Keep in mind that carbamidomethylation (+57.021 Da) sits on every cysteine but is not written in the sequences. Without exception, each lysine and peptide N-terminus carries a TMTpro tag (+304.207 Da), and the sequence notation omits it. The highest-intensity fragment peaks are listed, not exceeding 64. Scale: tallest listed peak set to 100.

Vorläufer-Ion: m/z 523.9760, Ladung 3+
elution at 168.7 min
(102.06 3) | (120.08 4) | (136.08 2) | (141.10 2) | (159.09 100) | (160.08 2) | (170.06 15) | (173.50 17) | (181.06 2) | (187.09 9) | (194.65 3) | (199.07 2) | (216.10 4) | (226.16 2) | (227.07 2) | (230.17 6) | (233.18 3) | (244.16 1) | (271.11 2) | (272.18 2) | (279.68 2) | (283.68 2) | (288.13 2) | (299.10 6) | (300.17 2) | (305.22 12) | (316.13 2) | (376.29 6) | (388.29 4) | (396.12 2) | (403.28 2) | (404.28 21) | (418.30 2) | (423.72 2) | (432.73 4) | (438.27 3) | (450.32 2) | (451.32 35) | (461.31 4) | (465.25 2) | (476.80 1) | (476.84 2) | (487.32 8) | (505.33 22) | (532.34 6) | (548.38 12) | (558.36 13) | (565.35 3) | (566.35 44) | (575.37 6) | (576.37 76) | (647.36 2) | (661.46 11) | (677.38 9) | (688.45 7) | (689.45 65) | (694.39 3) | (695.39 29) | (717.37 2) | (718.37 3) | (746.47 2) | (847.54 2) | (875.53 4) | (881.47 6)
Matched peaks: 451.32 y1 +K | 226.16 y1++ | 566.35 y2 +D | 283.68 y2++ | 695.39 y3 +E | 881.47 y4 +W | 404.28 b1 +V | 505.33 b2 +T | 576.37 b3 +A | 689.45 b4 +L | 875.53 b5 +W | 677.38 y3-H2O | 432.73 y4-NH3++ | 487.32 b2-H2O | 558.36 b3-H2O | 376.29 a1 | 548.38 a3 | 661.46 a4 | 847.54 a5 | 272.18 int. LW-CO | 288.13 int. WE-CO | 300.17 int. LW | 316.13 int. WE | 102.06 E immonium | 159.09 W immonium | 305.22 intact tag
Top candidate: VTALWEDK
Conf.: 99%
Modifications: only the fixed ones
Chemical formula: C60[13C]14H118N12[15N]4O20
Calculated monoisotopic mass: 1568.9059 Da
Mass error: +0.1 ppm
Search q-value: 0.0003
Residues the ladder does not order: none

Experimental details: The sample analysed here came from Mus musculus. Cleavage enzyme: trypsin. These are HCD spectra acquired on Orbitrap Fusion.